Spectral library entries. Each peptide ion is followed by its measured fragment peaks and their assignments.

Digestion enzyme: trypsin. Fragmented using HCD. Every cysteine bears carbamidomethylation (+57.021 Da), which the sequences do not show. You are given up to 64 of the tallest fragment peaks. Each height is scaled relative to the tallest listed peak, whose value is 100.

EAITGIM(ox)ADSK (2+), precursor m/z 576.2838
84.0449 21 imm E-H2O
84.0814 30 imm K-NH3
86.0970 100 imm L/I
88.0399 4 imm D
96.9544 3
101.0713 15
102.0553 11 a1
110.0716 34
112.0872 8
113.0711 5
115.0869 6
116.0709 5
120.0809 5
127.0504 3
127.0868 5
129.1024 27 y1-H2O
130.0864 6 y1-NH3
136.0757 13
141.0662 3
143.1176 10
144.0656 3
145.0606 5
147.1129 10 y1
155.0816 10
157.1333 5
158.0923 14
159.0770 8
171.1130 5
172.0720 4
173.0560 6
173.0920 18 a2
175.1189 31
183.0763 10 b2-H2O
183.1127 5
187.0714 12
187.1444 4
189.0871 3
199.0721 4
201.0870 18 b2
215.1397 4
217.0822 3
219.0802 4
234.1451 12 y2
245.1243 11
262.1509 40
268.1665 3
349.1727 5 y3
355.0704 5
356.1562 5
391.1941 10
420.2101 4 y4
501.2443 3
503.2461 4 y10-NH3++
542.2172 4
559.2487 4
560.2329 5
567.2412 4 y5
629.3005 4
643.2900 4
673.3522 6 y7-CH4SO
728.3691 4
737.3472 5 y7
774.4019 7 y8-CH4SO
838.4017 6 y8
Confidence: very high

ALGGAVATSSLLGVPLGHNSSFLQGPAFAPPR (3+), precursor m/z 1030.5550
212.1026 11
226.1180 15 internal GPA
227.1015 10
228.1338 25 internal LGG
229.1327 13
239.1745 8
242.1493 32 b3
254.1489 26 internal GVP
257.1234 56
257.1591 11
268.1644 12 internal PLG
270.1439 11
271.1749 16 a4
272.1727 8 y2
285.1550 17 internal GGAV
296.1957 9
299.1703 30 b4
311.1711 14
325.1866 28
327.1657 11
328.1602 9
328.1978 14
339.2027 10
342.2128 33 a5
352.1972 24 b5-H2O
353.2187 26
356.1921 25
369.2231 64 y3
370.2047 32 b5
377.2280 13
398.2406 12
405.2243 11 internal PLGH
424.2581 19
440.2583 28 y4
441.2779 15 a6
469.2787 9 b6
519.2668 11 internal PLGHN
587.3316 9 y5
755.4229 15 y7
812.4399 45 y8
814.4274 9
824.4040 8
938.4779 10 y18-NH3++
940.4988 23 y9
946.9885 30 y18++
1025.5582 41
1053.5862 17 y10
1156.6016 8
1200.6552 15 y11
1257.6342 14
1287.6799 17 y12
1374.7140 31 y13
1415.7216 10
1416.7058 8
1488.7551 35 y14
1489.7579 35 y14 isotope
1524.7367 12
1562.7898 14
1625.8201 12 y15
1682.8397 24 y16
1875.9436 11 y18-NH3
1892.9764 100 y18
2049.0713 13 y20
2051.0417 9
Confidence: very high

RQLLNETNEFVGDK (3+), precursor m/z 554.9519
120.0808 100 imm F
127.0864 15
129.0657 10
129.1021 81 y1-H2O
130.0497 7
130.0862 39 y1-NH3
136.0755 42
143.1177 48
147.1126 60 y1
157.1083 16
158.0921 8
159.0917 8
167.0812 7
169.0969 7
171.0763 7
171.1124 15
173.1281 13
175.1187 39
183.1125 13
185.0556 7
187.1436 24
195.0749 7
197.1279 9
199.0710 11
201.1230 11
213.0866 11
215.1383 10
216.0975 22 internal TN
217.0819 8
219.1490 14
226.0821 19 internal NE-H2O
226.1175 17
235.1210 7
244.0922 29 internal NE
262.1180 11
262.1407 20 y2
268.1404 8 b2-NH3
279.1331 12
285.1663 39 b2
294.1800 15
296.1958 9
319.1606 71 y3
326.1810 11
345.1398 7 internal NET
370.2552 44 a3
391.1578 16 internal NEF
398.2501 67 b3
418.2287 39 y4
419.2371 8
483.3387 30 a4
511.3340 42 b4
517.3090 13
565.2971 23 y5
597.3853 9 a5
616.3801 9
625.3770 48 b5
694.3395 11 y6
726.4337 21
754.4199 20 b6
779.4413 11
808.3813 16 y7
908.4778 9
909.4331 7 y8
995.5153 13
Confidence: very high

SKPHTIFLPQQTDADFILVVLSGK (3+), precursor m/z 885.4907
183.1488 9
185.1646 16
186.1233 11 y2-H2O
187.1435 11
197.1282 8
198.1231 23 b2-H2O
199.1801 11
200.1391 12
201.1232 12
204.1340 31 y2
207.1253 12
211.1441 9
212.1026 10
213.1594 20
215.1386 13
216.0984 10
216.1333 16 b2
217.0812 11
226.1182 100
227.1748 14
228.1343 9
233.1642 20
235.1190 90
239.1136 13
240.0967 11
243.1466 19
261.1590 19
263.1019 10
291.1656 75 y3
302.0975 11 internal DAD
312.2272 14 internal LVV
318.1549 25 internal PHT-H2O
334.1395 8 internal ADF
336.1653 24 internal PHT
337.1461 12
354.1761 40 internal PQQ
374.2435 10 internal IFL
376.1867 16 internal DFI
404.2498 57 y4
405.2615 9
431.2393 18
449.1666 10 internal DADF
449.2506 19 internal PHTI
489.2704 13 internal DFIL
503.3179 47 y5
562.2483 13
570.2495 12 internal PQQTD
578.3099 12
588.3417 9
596.3207 25 internal PHTIF
602.3873 24 y6
664.3865 10
675.3338 10
691.3932 17
709.4037 25 internal PHTIFL
715.4699 27 y7
756.3097 11
793.4366 11 b7-H2O
811.4464 14 b7
828.5570 12 y8
906.5198 19 b8-H2O
924.5301 36 b8
1090.6608 8 y10
1276.7159 8 y12
Confidence: very high

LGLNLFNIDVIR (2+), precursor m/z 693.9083
96.9527 6
103.0542 7
110.0714 9
115.0865 12
120.0807 92 imm F
127.0864 9
129.1020 25
136.0753 27
143.1175 33 a2
147.1124 10
155.1173 9
158.0920 8 y1-NH3
159.0915 12
171.1122 46 b2
175.1185 72 y1
183.1123 31
185.1642 18 internal VI-CO
199.1800 7
200.1387 46 internal LN-CO
204.1337 17
211.1070 8
211.1799 10
213.1591 19 internal VI
223.1072 6
226.1179 23
228.1335 63 internal LN
233.1641 11 internal LF-CO
239.1747 21
240.1335 20
261.1588 8 internal LF
262.1177 17 internal FN
271.1754 15 y2-NH3
284.1958 13 b3
285.1548 38 internal GLN
288.2017 16 y2
292.1393 7
296.1959 10
301.1496 9
318.1779 15
328.1855 7 internal IDV
341.2183 7 internal LNL
343.1595 12 internal NID
353.2175 26
370.2443 10 y3-NH3
375.2022 14 internal NLF
381.2113 8 b4-NH3
387.2702 63 y3
398.2386 17 b4
431.2619 10
442.2277 7 internal NIDV
466.3017 12
490.2300 10 internal FNID
500.2845 7
502.2972 24 y4
530.3296 8
615.3815 16 y5
712.3980 9 y6-NH3
729.4236 52 y6
876.4913 100 y7
981.5502 8
989.5757 31 y8
1086.5907 8 y9-NH3
1103.6180 31 y9
1273.7231 8 y11
Confidence: very high

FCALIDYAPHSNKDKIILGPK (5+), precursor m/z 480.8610
165.1023 23
166.0612 15
170.0600 20
171.1127 23
173.1284 30
175.1189 54
178.0527 9
183.1129 8
185.1282 10
197.1282 9
199.1807 9
201.1231 16
207.1122 12
213.0866 18
217.0970 52
225.0982 9
226.1189 13
226.1544 10 y2-H2O
231.0967 12
233.0919 8
235.1195 49
241.0813 13
244.1655 24 y2
251.1024 100
259.0924 14
270.1079 19
279.0970 27
288.1339 71
288.2023 23
291.0811 8
301.1869 35 y3
308.1060 44 b2
324.1182 10
342.1291 19
345.1590 10 internal CAL
379.1431 81 b3
395.1909 9
414.2710 22 y4
416.2981 9
430.2793 7
442.2763 11
450.6021 8 y12+++
459.3030 14
464.2344 10 a4
472.2893 9
482.9530 10 y13+++
487.3342 11
492.2265 15 b4
513.3151 10
527.3551 18 y5
530.3412 18
577.3480 16
588.3889 9
606.8674 9 y11++
631.3888 17
640.4449 11 y6
675.3992 20 y12++
682.3996 11
723.9250 15 y13++
767.3883 14
805.4489 8
810.3958 19
883.5600 8 y8
1212.7273 10 y11
Confidence: very high